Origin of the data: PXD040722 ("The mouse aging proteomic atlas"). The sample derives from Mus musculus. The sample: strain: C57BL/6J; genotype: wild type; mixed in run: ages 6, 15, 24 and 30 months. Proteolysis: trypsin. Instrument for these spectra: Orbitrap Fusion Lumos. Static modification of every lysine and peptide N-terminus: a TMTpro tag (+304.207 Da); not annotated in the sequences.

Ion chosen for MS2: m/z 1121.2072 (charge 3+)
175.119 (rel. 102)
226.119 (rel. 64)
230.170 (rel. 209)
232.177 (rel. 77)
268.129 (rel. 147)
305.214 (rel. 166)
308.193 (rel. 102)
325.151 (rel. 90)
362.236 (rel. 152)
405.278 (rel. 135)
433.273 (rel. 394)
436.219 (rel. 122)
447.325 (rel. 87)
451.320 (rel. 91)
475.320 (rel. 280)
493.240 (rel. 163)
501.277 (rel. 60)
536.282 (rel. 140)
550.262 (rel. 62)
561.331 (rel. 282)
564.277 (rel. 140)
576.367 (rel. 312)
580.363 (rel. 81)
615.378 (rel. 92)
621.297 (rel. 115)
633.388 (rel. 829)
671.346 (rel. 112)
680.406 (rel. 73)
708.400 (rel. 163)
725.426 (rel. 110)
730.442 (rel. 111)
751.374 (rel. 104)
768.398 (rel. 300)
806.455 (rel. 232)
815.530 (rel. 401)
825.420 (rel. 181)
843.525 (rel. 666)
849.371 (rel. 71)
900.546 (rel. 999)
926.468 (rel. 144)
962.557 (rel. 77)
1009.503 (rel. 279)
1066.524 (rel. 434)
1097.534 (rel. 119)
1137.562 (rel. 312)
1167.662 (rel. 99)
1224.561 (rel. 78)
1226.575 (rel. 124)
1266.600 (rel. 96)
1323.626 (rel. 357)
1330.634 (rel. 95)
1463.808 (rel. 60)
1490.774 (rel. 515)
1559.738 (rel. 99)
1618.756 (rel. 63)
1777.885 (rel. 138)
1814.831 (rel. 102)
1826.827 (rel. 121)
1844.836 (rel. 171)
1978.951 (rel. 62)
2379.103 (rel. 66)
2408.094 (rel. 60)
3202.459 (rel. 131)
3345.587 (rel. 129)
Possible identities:
  QQFW[+31.9898]GNEGTAEGTEPSQSERPEEK: 0.90
PTMs: dioxidation on W4; Elemental formula: C130[13C]14H219N35[15N]4O53; Theoretical neutral mass: 3360.5992 Da; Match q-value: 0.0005; Protein: Lymphocyte-specific protein 1 (Lsp1, P19973); Position in protein: 97-120
Ion assignments: 451.320 = y(1); 580.363 = y(2); 806.455 = y(4); 962.557 = y(5); 1490.774 = y(10); 1777.885 = y(13); 2379.103 = y(19); 433.273 = b(1); 561.331 = b(2); 708.400 = b(3); 926.468 = b(4); 1097.534 = b(6); 1226.575 = b(7); 405.278 = a(1); 680.406 = a(3); 305.214 = whole tag